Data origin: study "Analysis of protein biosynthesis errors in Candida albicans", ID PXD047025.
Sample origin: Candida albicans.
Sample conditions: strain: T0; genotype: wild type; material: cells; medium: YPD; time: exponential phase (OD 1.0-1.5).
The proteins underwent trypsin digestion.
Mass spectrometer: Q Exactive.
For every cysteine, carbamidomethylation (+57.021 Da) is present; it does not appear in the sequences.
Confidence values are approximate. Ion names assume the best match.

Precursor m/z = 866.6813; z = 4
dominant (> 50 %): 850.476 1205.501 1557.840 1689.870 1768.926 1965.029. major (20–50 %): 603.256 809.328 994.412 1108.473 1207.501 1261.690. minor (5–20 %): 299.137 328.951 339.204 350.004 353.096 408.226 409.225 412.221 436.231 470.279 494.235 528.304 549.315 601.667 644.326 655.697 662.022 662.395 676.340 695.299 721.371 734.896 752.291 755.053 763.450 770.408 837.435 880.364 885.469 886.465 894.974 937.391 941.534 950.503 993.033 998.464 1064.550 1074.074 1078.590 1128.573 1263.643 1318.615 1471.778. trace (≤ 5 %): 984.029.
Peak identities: {"1205.501": "y14", "1965.029": "b19-H2O", "1768.926": "b17", "1557.840": "b15", "809.328": "y9", "603.256": "y14(2+)", "994.412": "y12", "1064.550": "b20-H2O(2+)", "937.391": "y11", "770.408": "b15-H2O(2+)", "880.364": "y10", "412.221": "internal-SPNI", "299.137": "internal-NSP", "470.279": "b4"}
Peptide matches:
- RLEASKDIASTLANSPNITYLPNGGAGGSDSDGSK - fairly high, 90%
Chemical formula: C144H235N43O56
Calculated mass: 3462.6863 Da
Mass error: +2.8 ppm
Intensity explained: 45%
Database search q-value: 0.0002
Precursor neutral mass: 3462.696 Da
Order taken from the database: R1-A4, S5-S15, P16-N17, I18-L21, P22-N23, G27-K35
Likely co-fragmented peptide: LNHEINNYKPQPIQPIQQQQQASHTQPSNISTLLFNR, charge 5, m/z 865.85; its peaks: y3 436.231, b4 494.235, y4 549.315, y6 763.450, y7 850.476, y11 1261.690, b14 1689.870